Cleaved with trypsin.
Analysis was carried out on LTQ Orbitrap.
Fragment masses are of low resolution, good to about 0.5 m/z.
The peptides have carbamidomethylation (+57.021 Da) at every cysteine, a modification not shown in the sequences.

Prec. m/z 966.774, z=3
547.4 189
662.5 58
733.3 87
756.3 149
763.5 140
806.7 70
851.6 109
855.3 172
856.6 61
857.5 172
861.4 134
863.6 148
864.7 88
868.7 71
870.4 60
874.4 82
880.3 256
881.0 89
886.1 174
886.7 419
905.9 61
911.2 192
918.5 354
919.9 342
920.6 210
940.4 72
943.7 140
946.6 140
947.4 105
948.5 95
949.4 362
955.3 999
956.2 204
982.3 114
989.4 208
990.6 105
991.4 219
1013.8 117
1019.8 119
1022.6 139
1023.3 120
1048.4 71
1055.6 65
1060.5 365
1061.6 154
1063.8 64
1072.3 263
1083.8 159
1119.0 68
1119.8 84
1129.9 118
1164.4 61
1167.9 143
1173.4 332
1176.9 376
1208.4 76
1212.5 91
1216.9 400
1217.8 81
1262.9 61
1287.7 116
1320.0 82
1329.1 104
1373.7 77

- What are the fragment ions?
  547.4  y5
662.5  y6
733.3  y7
756.3  b7
763.5  y16^2
806.7  b16^2
855.3  b8
861.4  y9
863.6  b17^2
918.5  y10
919.9  b18^2
943.7  y20^2
946.6  b19-H2O^2
955.3  b19^2
989.4  y11
990.6  y11 iso1
991.4  b20^2
1019.8  b21^2
1022.6  y22^2
1048.4  b22^2
1060.5  y12
1061.6  y12 iso1
1072.3  y23^2
1083.8  b23^2
1119.0  b24^2
1129.9  y24^2
1173.4  y13 or y25^2
1176.9  b25^2
1212.5  b26^2
1216.9  y26^2
1262.9  b27^2
1287.7  y14
1373.7  b14

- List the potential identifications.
  LESHSSDVSASASDHTNIAAGGAADATNNK, almost certain

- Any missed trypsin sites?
  Zero.

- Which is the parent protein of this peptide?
  Uncharacterized protein YKL063C (YKL063C, P35725), residues 66 to 95.

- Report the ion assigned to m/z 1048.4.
  The signal at m/z 1048.4 corresponds to b22^2, namely the first 22 residues (LESHSSDVSASASDHTNIAAGG), charge 2+.

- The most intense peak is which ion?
  At m/z 955.3 the ion is b19^2, which denotes the first 19 residues (LESHSSDVSASASDHTNIA), charge 2+.